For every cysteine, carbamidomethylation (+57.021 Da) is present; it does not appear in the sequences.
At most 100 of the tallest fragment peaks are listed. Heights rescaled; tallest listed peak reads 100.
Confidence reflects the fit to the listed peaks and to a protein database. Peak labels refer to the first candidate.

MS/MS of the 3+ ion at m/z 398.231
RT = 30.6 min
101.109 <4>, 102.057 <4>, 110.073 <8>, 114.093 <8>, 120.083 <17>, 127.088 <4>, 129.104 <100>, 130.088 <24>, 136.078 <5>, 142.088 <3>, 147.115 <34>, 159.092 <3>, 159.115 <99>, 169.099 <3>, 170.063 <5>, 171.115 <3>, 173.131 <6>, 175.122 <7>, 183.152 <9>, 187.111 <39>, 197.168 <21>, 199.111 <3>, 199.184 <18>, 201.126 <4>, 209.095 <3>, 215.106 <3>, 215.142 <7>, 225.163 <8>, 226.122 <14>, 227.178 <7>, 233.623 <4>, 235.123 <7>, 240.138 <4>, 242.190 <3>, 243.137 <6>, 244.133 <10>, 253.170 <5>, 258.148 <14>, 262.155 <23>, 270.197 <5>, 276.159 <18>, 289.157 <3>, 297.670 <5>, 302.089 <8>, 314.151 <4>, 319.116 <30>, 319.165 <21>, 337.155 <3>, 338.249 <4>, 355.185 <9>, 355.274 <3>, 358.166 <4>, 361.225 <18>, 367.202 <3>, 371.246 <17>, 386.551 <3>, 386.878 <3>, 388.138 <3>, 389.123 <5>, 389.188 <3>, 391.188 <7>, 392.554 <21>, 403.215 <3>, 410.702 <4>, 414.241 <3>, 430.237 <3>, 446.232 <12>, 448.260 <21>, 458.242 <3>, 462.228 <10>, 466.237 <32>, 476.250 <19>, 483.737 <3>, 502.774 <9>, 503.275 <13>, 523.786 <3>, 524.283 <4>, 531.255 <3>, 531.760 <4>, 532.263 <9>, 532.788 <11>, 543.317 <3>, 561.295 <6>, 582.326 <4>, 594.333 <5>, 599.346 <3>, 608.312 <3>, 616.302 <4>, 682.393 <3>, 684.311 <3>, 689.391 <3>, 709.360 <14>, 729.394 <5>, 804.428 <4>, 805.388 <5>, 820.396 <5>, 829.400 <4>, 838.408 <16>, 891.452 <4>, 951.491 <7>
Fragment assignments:
147.115	y1
319.165	y3
466.237	y4
233.623	y4++
594.333	y5
297.670	y5++
709.360	y6
355.185	y6++
838.408	y7
951.491	y8
476.250	y8++
532.788	y9++
242.190	b2
355.274	b3
599.346	b5
523.786	b9++
129.104	y1-H2O
130.088	y1-NH3
244.133	y2-H2O
289.157	y5-NH3++
820.396	y7-H2O
410.702	y7-H2O++
524.283	y9-NH3++
225.163	b2-NH3
338.249	b3-NH3
582.326	b5-NH3
101.109	a1
392.554	p-NH3+++
358.166	LED internal
102.057	immonium E
120.083	immonium F
Possible sequences:
1. KILEDKFGDK (prob. 0.99)
Modifications: none; Elemental formula: C54H89N13O17; Monoisotopic mass: 1191.6499 Da; Explained intensity: 40%; Bonds covered: 8 of 9; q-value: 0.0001; From protein: peptidylprolyl isomerase (BTBSAS_90081, A0A1D2KYS8); Taxon: Brochothrix thermosphacta; Precursor neutral mass: 1191.671 Da

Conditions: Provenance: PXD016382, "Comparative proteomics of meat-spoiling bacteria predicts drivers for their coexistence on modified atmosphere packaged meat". The sample: material: bacterial cells; medium: meat simulation medium; time: exponential growth phase. The digest was prepared with trypsin. Fragmentation: HCD; instrument: Q Exactive HF-X.